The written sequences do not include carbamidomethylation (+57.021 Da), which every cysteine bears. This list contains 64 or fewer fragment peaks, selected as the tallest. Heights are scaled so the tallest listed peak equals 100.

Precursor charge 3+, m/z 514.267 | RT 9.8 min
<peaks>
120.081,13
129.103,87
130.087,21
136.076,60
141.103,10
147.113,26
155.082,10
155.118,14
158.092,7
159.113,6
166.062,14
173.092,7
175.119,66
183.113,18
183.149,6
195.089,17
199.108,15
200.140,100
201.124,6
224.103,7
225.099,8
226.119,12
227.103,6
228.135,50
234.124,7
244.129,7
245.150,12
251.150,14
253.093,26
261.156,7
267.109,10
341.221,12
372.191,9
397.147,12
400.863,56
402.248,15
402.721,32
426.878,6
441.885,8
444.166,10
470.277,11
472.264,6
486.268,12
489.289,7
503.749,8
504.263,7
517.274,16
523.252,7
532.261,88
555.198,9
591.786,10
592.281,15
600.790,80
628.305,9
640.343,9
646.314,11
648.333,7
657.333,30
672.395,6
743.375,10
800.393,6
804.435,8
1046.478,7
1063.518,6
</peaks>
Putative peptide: NLIHGSDSVESARR (confident, 99%)
Chemical formula: C62H105N23O23 | Calculated mass: 1539.7754 Da | Bond coverage: 7 of 13 | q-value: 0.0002 | Source protein: Nucleoside diphosphate kinase 3 (NME3, Q13232) | Protein's organism: Homo sapiens | Measured neutral mass: 1539.779 Da
Peak labels: y1-NH3 158.092 | y1 175.119 | int HG 195.089 | a2 200.140 | b2 228.135 | y4++ 245.150 | int IH 251.150 | b3 341.221 | int HGSD 397.147 | y11+++ 400.863 | y7++ 402.721 | y4-NH3 472.264 | y4 489.289 | y9++ 503.749 | y10-H2O++ 523.252 | y10++ 532.261 | y11-H2O++ 591.786 | y11-NH3++ 592.281 | y11++ 600.790 | y12-H2O++ 648.333 | y12++ 657.333 | y7 804.435 | y10 1063.518

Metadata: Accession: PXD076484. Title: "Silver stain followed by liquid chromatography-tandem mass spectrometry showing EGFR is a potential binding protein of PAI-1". Derived from Homo sapiens. Recorded for this sample: strain: Panc-1; material: pancreatic ductal adenocarcinoma cells; treatment: pull-down with bait Flag-PAI-1; extract: anti-Flag immunoprecipitate. The proteins were cleaved with trypsin. Data were collected with HCD fragmentation on Q Exactive Plus.